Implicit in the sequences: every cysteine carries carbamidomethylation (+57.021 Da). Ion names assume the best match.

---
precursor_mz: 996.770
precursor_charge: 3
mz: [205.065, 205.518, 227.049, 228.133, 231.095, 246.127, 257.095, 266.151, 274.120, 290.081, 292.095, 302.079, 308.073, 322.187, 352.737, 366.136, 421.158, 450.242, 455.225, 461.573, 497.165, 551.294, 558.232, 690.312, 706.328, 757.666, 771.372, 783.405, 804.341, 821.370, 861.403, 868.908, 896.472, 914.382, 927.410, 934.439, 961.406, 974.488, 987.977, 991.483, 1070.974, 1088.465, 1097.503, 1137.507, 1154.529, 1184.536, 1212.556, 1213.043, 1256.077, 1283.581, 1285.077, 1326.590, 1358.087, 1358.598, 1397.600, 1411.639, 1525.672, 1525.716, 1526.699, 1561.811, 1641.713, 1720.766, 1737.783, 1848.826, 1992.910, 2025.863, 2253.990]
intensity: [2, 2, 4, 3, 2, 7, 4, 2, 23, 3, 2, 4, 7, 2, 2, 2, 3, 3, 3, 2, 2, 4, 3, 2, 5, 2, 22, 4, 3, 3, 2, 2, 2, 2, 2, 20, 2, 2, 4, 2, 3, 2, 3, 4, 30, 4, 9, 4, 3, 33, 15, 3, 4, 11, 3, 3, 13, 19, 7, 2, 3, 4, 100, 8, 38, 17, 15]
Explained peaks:
y2 +FR	322.19
y4 +GA	450.24
y5 +T	551.29
y7 +GY	771.37
y8 +Y	934.44
y9 +Y	1097.50
y10 +G	1154.53
y11 +E	1283.58
y12 +K	1411.64
y12++	706.33
y13 +N(+0.98)	1526.70
y15 +PN	1737.78
y19	2253.99
y21++ +GL	1212.56
y22++ +S	1256.08
y24++ +M(+15.99)G	1358.09
b2 +LC	274.12
b3 +M(+15.99)	421.16
y10-NH3	1137.51
y15-NH3	1720.77
y16-H2O	1848.83
b6-CH4SO	558.23
a2	246.13
M(+15.99)G internal	205.07
LN internal	228.13
CE internal	290.08
M(+15.99)GS internal	292.10
CM(+15.99) internal	308.07
PNN(+0.98)K internal	455.23
y24++ 13C	1358.60
Best match: LCM(+15.99)GSGLNLCEPNN(+0.98)KEGYYGYTGAFR (0.75); alternatively LCM(+15.99)GSGLNLCEPN(+0.98)NKEGYYGYTGAFR (0.20)
The peaks do not settle the modification site.

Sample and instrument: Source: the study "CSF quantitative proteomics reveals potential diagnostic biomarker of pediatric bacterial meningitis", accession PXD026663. The sample is from Homo sapiens. Proteolytic enzyme: trypsin. The instrument was Q Exactive. Note that fragments of known charge are reported as if singly charged.